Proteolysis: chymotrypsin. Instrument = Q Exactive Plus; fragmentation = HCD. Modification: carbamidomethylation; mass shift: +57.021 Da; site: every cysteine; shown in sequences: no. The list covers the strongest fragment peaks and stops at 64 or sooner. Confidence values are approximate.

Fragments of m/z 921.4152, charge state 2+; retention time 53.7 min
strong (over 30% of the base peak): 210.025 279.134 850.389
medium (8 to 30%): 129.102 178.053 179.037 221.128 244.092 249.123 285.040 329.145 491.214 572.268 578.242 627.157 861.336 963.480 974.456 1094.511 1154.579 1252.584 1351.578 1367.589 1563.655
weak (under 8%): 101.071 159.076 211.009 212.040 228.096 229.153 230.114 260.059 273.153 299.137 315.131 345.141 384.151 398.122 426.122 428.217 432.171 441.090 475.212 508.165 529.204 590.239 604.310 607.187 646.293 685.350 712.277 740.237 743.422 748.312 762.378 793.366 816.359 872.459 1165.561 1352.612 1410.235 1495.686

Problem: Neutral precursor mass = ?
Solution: That works out to 1840.816 Da: (m/z − 1.00728) × 2.

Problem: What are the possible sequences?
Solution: ASSTQDSAMLGSKSPDPY
Assignment confidence: 99%
Also possible: n/a

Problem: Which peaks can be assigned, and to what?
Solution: 101.071 -> immonium Q | 159.076 -> b2 | 228.096 -> b3-H2O | 230.114 -> TQ internal | 244.092 -> QD internal | 273.153 -> GSK internal | 279.134 -> y2 | 329.145 -> b4-H2O | 345.141 -> TQD internal | 432.171 -> STQD internal | 475.212 -> b5 | 491.214 -> y4 | 578.242 -> y5 | 590.239 -> b6 | 748.312 -> b8 | 793.366 -> y7 | 850.389 -> y8 | 861.336 -> b9-H2O | 963.480 -> y9 | 1094.511 -> y10 | 1165.561 -> y11 | 1252.584 -> y12 | 1367.589 -> y13 | 1495.686 -> y14

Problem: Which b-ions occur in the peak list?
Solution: b2, b5, b6 and b8.

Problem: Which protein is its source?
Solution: Protein SON (SON, P18583), residues 897 to 914.

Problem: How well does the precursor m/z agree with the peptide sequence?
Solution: Theoretical m/z 921.4147; mass error +0.5 ppm.